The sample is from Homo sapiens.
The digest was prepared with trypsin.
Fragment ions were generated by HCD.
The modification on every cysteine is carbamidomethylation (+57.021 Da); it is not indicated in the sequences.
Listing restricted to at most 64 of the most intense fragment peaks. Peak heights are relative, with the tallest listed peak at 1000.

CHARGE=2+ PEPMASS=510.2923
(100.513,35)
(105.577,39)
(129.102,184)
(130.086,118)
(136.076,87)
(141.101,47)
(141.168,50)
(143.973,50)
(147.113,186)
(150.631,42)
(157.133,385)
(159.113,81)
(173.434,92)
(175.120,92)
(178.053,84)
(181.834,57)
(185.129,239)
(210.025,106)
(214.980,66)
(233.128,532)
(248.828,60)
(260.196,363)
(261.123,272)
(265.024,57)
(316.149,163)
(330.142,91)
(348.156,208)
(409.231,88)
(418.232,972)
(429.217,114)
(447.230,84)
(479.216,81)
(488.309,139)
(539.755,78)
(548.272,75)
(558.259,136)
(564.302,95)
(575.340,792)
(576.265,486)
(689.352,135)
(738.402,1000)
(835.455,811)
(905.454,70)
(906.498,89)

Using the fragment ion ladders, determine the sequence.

Neutral mass 1018.570 Da (precursor m/z 510.2923, 2+).

The y-ion series, read from the C-terminus, with a start of 19.018 (water plus a proton):
y1 147.113: +128.095 = K
y2 260.196: +113.083 = L/I
y4 488.309: +228.113 = a gap that fits D + L/I, or E + V, or M + P (order open)
y5 575.340: +87.031 = S
y6 738.402: +163.062 = Y
y7 835.455: +97.053 = P
y8 906.498: +71.043 = A
From the last y ion up to MH+: 113.08 = L/I

Reading, N- to C-terminus: LAPYS<gap 228.113>LK (unresolved stretches are given as masses). L stands for leucine or isoleucine, which have the same mass.

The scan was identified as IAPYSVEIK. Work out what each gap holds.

VE weighs 228.111, for the gap of 228.113.
Its calculated mass is 1018.570 Da, and the precursor gives 1018.570.

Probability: 99%
Fragment ions:
y1-18	129.102
y1-17	130.086
imm(Y)	136.076
y1	147.113
a2	157.133
b2	185.129
int PY-28	233.128
y2	260.196
int PY	261.123
int SVE	316.149
int PYS	348.156
y7-18^2	409.231
y7^2	418.232
int YSVE	479.216
y4	488.309
y5	575.340
int PYSVE	576.265
int PYSVEI	689.352
y6	738.402
y7	835.455
y8	906.498